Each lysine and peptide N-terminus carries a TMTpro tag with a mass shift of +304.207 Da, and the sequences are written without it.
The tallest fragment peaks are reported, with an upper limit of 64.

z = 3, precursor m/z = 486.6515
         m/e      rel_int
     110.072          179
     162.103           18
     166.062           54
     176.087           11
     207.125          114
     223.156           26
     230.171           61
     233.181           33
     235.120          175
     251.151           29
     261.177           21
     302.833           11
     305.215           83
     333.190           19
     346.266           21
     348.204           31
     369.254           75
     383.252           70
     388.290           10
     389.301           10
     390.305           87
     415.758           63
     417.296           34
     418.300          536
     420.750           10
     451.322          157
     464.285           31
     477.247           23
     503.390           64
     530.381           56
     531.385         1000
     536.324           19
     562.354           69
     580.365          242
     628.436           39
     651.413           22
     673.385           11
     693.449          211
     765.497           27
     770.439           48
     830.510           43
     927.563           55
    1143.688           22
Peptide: LIPHLEK
Probability: 0.90
Modified residues: only the fixed ones
Precursor error: +4.4 ppm
Explained intensity: 86%
Precursor neutral mass: 1456.933 Da
Peak identities: 110.072 = Imm-H; 207.125 = int PH-CO; 223.156 = int HL-CO; 235.120 = int PH; 251.151 = int HL; 305.215 = intact tag; 348.204 = int IPH; 383.252 = b4(2+); 390.305 = a1; 415.758 = y4(2+); 418.300 = b1; 451.322 = y1; 464.285 = y5(2+); 477.247 = int PHLE; 503.390 = a2; 531.385 = b2; 562.354 = y2-H2O; 580.365 = y2; 628.436 = b3; 693.449 = y3; 765.497 = b4; 830.510 = y4; 927.563 = y5

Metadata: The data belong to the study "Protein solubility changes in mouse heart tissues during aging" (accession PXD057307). Sample organism: Mus musculus. Recorded for this sample: material: heart tissue; fraction: 31. Protein digestion was performed with trypsin. The mass spectrometer used was Q Exactive HF, with HCD as the fragmentation method.